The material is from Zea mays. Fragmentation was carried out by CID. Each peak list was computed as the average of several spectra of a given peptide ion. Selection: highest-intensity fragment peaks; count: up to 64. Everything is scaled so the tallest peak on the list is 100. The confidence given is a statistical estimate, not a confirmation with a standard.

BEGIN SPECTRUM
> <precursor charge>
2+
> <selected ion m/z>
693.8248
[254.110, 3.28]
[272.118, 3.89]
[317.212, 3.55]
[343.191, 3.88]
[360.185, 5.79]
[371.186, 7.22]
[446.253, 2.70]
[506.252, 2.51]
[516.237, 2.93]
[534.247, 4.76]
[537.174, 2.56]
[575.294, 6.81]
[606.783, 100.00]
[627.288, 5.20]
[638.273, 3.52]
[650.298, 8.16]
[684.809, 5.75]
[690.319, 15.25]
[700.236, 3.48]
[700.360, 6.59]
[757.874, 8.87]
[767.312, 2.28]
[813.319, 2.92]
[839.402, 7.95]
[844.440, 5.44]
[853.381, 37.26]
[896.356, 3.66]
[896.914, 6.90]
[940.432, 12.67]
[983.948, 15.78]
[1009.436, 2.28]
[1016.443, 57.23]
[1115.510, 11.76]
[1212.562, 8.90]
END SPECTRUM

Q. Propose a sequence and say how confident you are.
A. SSPVYYDEELGK
Conf.: 0.99

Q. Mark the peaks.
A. 317.212 [y3], 446.253 [y4], 575.294 [y5], 690.319 [y6], 853.381 [y7], 1016.443 [y8], 1115.510 [y9], 1212.562 [y10], 606.783 [y10^2], 650.298 [y11^2], 272.118 [b3], 371.186 [b4], 534.247 [b5], 254.110 [b3-H2O], 516.237 [b5-H2O], 343.191 [a4], 506.252 [a5], 684.809 [parent-H2O^2], 360.185 [int PVY], 537.174 [int YDEE], 638.273 [int PVYYD], 767.312 [int PVYYDE]

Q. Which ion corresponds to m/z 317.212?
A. What appears at m/z 317.212 is y3, namely the last 3 residues (LGK), charge 1+.

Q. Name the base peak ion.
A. The peak at m/z 606.783 belongs to y10^2, i.e. the last 10 residues (PVYYDEELGK), charge 2+.